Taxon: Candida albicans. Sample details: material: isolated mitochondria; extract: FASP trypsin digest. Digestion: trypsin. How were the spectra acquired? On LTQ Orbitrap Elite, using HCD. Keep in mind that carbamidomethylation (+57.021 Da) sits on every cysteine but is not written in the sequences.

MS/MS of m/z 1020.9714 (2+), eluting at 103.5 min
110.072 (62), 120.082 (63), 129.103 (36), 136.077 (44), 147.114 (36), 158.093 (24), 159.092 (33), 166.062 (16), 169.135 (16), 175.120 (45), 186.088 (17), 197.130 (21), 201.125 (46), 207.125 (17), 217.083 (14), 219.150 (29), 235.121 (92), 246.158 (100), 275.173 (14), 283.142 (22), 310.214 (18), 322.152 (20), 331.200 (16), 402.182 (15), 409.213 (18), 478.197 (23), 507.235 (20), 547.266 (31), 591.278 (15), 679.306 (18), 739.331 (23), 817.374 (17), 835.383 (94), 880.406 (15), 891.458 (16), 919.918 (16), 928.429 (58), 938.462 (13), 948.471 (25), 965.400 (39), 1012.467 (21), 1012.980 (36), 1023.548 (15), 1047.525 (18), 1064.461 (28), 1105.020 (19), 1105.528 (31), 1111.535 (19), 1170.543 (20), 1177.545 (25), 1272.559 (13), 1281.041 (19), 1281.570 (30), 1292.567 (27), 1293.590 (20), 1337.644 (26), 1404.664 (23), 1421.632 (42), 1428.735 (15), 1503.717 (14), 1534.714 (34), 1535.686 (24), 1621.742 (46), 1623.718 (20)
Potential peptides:
#1 NAPHSLEDIVSSEDWDAR, probability 0.99
Modified residues: none | Explained intensity: 39% | Taxon: Candida albicans | Precursor neutral mass: 2039.928 Da | Order not fixed by the main ion series: N1-A2, E7-D8, S11-D14, W15-D16
Explained peaks:
110.07 imm(H)
158.09 a2
159.09 imm(W)
175.12 y1
186.09 b2
246.16 y2
283.14 b3
322.15 int. PHS
507.24 b5
547.27 y4
679.31 int. PHSLED
739.33 b14-NH3++
919.92 y16-NH3++
928.43 y16++
965.40 y8
1012.47 precursor-NH3++
1064.46 y9
1177.55 y10
1421.63 y12
1534.71 y13
1621.74 y14